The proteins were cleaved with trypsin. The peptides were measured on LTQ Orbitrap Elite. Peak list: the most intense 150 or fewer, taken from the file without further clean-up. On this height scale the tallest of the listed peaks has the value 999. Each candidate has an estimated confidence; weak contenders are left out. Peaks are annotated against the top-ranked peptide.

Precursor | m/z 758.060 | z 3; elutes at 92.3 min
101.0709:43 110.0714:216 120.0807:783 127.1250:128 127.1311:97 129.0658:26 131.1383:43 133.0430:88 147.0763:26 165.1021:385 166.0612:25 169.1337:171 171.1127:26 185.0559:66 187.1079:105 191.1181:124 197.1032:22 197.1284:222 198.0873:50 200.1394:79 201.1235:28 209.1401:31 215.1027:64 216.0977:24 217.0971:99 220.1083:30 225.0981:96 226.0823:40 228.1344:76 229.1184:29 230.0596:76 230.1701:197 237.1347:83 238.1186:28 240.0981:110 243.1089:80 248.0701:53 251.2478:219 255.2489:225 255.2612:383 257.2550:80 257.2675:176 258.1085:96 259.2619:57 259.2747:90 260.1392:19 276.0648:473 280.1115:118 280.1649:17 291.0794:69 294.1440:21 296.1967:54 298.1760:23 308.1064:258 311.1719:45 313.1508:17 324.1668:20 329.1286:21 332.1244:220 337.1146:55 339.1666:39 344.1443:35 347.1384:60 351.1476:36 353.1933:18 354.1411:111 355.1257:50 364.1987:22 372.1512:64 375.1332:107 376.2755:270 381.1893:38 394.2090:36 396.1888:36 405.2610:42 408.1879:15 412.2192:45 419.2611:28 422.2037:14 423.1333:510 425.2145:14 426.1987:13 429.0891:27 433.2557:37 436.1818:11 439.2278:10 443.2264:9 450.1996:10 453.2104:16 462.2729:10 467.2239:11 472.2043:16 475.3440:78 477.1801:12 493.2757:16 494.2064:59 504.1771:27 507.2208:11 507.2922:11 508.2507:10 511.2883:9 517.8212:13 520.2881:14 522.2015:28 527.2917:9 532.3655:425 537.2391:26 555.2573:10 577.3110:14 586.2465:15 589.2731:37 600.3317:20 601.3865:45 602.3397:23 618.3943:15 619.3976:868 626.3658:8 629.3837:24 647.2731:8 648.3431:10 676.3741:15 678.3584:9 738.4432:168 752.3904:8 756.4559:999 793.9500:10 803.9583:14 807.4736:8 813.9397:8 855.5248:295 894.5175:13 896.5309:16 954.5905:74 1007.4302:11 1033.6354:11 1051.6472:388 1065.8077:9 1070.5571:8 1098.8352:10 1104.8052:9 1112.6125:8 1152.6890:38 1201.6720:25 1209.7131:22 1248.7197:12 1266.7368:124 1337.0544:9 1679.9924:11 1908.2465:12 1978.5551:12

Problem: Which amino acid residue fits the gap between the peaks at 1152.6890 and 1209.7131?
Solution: Delta = 57.0241; match: glycine (G) (residue mass 57.0215).

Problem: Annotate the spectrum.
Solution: immonium Q (101.07), immonium H (110.07), immonium F (120.08), reporter ion (127.13), reporter ion (127.13), reporter ion (131.14), immonium C(cam) (133.04), PV-28 internal (169.13), LG internal (171.11), DV-28 internal (187.11), HS-28 internal (197.10), PV internal (197.13), GGT-18 internal (198.09), NL-28 internal (200.14), VE-28 internal (201.12), VH-28 internal (209.14), DV internal (215.10), GGT internal (216.10), HS internal (225.10), NL internal (228.13), VE internal (229.12), tag ion (230.17), VH internal (237.13), EQ-18 internal (240.10), QN internal (243.11), C(cam)D-28 internal (248.07), EQ internal (258.11), C(cam)D internal (276.06), a2 (280.11), TPV-18 internal (280.16), PVV internal (296.20), TPV internal (298.18), b2 (308.11), GGTP internal (313.15), VHS internal (324.17), DVE internal (344.14), EQN-18 internal (354.14), EQN internal (372.15), C(cam)DV internal (375.13), y1 (376.28), VHSG internal (381.19), y6-18^2 (419.26), b3 (423.13), PVVH internal (433.26), DVEQ internal (472.20), y2 (475.34), a4 (494.21), C(cam)DVE internal (504.18), PVVHS internal (520.29), b4 (522.20), y3 (532.37), PVVHSG internal (577.31), y4-18 (601.39), y4 (619.40), y5-18 (738.44), y5 (756.46), y6 (855.52), y7 (954.59), y8-18 (1033.64), y8 (1051.65), y9 (1152.69), y10 (1209.71), y11-18 (1248.72), y11 (1266.74)

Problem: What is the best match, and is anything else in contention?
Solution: FC(cam)DVEQNLGGTPVVHSGVK(tmt) (0.99)

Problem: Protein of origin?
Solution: Uricase (A0A3Q2CAG1), residues 117 to 135; number of other genes with the same peptide: 1.